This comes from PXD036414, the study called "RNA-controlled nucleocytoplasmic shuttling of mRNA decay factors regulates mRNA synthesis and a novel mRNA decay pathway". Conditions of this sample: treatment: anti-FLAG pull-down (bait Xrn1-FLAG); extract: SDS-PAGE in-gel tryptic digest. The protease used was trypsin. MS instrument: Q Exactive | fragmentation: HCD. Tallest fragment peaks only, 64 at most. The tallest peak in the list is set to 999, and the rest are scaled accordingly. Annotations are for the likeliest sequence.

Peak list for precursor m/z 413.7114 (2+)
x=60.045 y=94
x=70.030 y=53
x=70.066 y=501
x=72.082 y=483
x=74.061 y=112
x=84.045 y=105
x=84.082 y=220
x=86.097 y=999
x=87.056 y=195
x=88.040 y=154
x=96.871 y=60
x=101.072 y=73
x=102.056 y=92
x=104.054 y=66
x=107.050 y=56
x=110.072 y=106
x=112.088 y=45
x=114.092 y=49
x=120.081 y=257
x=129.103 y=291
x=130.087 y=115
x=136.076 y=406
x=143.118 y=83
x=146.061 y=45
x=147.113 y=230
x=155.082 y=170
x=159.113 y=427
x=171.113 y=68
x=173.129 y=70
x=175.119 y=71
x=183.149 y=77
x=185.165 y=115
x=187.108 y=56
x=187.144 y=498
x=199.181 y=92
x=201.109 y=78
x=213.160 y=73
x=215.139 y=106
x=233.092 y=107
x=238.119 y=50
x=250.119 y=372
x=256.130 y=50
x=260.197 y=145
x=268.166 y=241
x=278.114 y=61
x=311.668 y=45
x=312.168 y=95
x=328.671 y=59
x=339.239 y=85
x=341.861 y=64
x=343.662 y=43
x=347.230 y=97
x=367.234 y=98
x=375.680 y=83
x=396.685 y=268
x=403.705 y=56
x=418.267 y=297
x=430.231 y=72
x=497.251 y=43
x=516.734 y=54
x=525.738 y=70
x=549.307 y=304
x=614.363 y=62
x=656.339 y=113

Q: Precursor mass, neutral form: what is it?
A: The m/z less the proton mass (1.00728), all multiplied by 2, is 825.408 Da.

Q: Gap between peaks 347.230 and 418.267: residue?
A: The gap is 71.037, which matches alanine (A), residue mass 71.037.

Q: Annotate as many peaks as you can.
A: y1 +K 147.113, y2 +L 260.197, y3 +S 347.230, y4 +A 418.267, y5 +M 549.307, b2 +NY 278.114, y1-H2O 129.103, y1-NH3 130.087, a1 87.056, a2 250.119, S immonium 60.045, K-NH3 immonium 84.082, L/I immonium 86.097, M immonium 104.054, Y immonium 136.076

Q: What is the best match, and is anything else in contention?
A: NYMASLK
Confidence: near certain, 99%

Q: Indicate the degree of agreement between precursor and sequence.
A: From the calculated m/z, 413.7100, an error of +3.4 ppm follows.

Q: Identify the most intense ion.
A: m/z: 86.097 | Ion: L/I immonium | Description: the immonium ion of leucine or isoleucine